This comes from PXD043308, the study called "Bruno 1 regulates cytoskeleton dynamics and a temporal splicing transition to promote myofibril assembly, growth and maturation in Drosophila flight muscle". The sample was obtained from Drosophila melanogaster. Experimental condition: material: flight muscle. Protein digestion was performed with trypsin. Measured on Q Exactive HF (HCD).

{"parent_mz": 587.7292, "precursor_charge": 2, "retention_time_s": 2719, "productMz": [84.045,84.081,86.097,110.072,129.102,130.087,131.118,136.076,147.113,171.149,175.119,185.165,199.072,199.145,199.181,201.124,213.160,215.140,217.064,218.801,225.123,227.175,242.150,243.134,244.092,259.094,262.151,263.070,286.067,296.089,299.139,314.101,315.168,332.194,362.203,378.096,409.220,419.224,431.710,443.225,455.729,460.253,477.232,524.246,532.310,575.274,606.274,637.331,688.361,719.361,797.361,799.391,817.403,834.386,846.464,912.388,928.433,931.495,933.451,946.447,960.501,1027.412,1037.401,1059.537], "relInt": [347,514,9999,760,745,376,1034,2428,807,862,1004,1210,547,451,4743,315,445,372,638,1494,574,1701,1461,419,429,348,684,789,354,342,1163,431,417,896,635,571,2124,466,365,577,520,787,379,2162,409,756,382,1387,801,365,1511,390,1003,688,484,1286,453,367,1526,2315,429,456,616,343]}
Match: M[Oxidation]DDC[Carbamidomethyl]LDFSR
Confidence: confident
PTMs: oxidation on M1 and carbamidomethylation on C4 | Formula: C46H71N13O19S2 | Bonds covered: 8 of 8 | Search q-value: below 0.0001 | Protein: Ryanodine receptor (RyR, Q24498) | Residues: 385-393 | Order not shown by the fragments: none
Fragment annotation:
y1: 175.119
y2: 262.151
y3: 409.220
y4: 524.246
y5: 637.331
y6: 797.361
y7: 912.388
y8: 1027.412
b2: 263.070
b3: 378.096
b2-CH4SO: 199.072
b3-CH4SO: 314.101
imm. L/I: 86.097
Looks chimeric with: YYNSIIGTGGK/2 at m/z 586.80, with y1 147.113, y4 362.203, y5 419.224, y6 532.310, y9 846.464